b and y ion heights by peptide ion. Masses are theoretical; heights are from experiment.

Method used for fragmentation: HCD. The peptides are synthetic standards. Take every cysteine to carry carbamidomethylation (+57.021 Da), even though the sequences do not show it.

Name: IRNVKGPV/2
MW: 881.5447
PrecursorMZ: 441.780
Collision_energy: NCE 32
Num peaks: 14
118.086 6 y1
215.139 80 y2
270.192 7 b2
272.160 35 y3
334.714 11 b6++
383.240 17 b7++
384.235 15 b3
385.238 5 y7++
400.255 9 y4
483.304 18 b4
611.399 100 b5
613.367 4 y6
668.420 48 b6
769.468 2 y7

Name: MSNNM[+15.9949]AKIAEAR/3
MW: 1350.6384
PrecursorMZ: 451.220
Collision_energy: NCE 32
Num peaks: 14
175.119 41 y1
219.080 12 b2
246.156 99 y2
375.199 21 y3
446.236 95 y4
453.247 14 y8++
510.269 32 y9++
559.320 96 y5
567.290 30 y10++
610.806 100 y11++
687.415 46 y6
758.452 47 y7
905.487 4 y8
1019.530 4 y9

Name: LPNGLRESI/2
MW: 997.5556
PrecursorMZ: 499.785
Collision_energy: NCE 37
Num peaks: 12
132.102 6 y1
211.144 5 b2
219.134 3 y2
382.208 2 b4
434.238 3 b8++
443.243 23 y8++
504.278 8 y4
617.362 5 y5
674.383 45 y6
788.426 100 y7
867.468 1 b8
885.479 33 y8

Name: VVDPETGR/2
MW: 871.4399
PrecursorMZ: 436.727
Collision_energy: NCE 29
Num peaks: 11
175.119 2 y1
199.144 19 b2
232.140 1 y2
280.145 17 y5++
314.171 8 b3
333.188 8 y3
337.659 4 y6++
462.231 5 y4
559.283 100 y5
674.310 44 y6
773.379 7 y7

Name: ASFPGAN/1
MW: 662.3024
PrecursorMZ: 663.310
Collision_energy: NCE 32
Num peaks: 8
133.061 4 y1
204.098 6 y2
261.119 6 y3
306.145 1 b3
358.172 100 y4
460.219 1 b5
505.241 12 y5
531.256 1 b6

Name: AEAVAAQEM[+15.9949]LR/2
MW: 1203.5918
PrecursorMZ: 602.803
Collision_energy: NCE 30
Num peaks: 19
175.119 13 y1
201.087 66 b2
272.124 96 b3
288.203 4 y2
346.673 3 y5++
371.193 19 b4
382.192 5 y6++
417.711 5 y7++
435.238 6 y3
442.230 7 b5
467.245 3 y8++
502.763 3 y9++
513.267 2 b6
564.281 19 y4
692.340 28 y5
763.377 57 y6
834.414 100 y7
933.482 20 y8
1004.519 14 y9